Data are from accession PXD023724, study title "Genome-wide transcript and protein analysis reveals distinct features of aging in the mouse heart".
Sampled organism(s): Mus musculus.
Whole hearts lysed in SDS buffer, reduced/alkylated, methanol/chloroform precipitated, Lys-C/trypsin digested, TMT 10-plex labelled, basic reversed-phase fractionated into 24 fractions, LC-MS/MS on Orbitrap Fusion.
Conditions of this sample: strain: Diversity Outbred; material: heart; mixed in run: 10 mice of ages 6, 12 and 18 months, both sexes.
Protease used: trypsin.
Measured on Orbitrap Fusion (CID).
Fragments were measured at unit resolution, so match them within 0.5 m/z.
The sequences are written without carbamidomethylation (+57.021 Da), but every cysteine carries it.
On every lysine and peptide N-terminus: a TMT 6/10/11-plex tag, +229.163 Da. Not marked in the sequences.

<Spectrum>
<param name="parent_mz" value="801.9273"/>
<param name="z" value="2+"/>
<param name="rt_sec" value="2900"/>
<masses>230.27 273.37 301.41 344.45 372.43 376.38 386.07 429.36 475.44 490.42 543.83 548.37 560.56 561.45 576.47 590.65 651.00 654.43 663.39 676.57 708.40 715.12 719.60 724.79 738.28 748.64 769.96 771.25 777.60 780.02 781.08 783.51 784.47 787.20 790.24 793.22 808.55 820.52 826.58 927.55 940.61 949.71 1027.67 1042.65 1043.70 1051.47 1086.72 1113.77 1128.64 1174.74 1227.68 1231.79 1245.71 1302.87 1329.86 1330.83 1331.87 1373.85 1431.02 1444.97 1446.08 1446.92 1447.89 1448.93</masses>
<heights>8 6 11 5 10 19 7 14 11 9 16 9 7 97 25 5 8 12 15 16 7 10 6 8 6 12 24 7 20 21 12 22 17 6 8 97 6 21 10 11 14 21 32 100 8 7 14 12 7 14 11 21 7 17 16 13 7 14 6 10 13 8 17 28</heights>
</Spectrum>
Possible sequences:
* AAGFSYTDANK (confidence 0.99)
Modified residues: only the fixed ones
Calculated mass: 1601.8455 Da
Precursor mass error: -3.4 ppm
Explained intensity: 58%
Bonds covered: 10 of 10
Taxon: Mus musculus
Precursor neutral mass: 1601.840 Da
Order taken from the database: none
Matched peaks:
376.38,y1
490.42,y2
561.45,y3
676.57,y4
777.60,y5
940.61,y6
1027.67,y7
1174.74,y8
1231.79,y9
1302.87,y10
301.41,b1
372.43,b2
429.36,b3
576.47,b4
663.39,b5
826.58,b6
927.55,b7
1042.65,b8
1113.77,b9
1227.68,b10
808.55,b6-H2O
273.37,a1
344.45,a2
548.37,a4
793.22,p-H2O^2
1043.70,b8 13C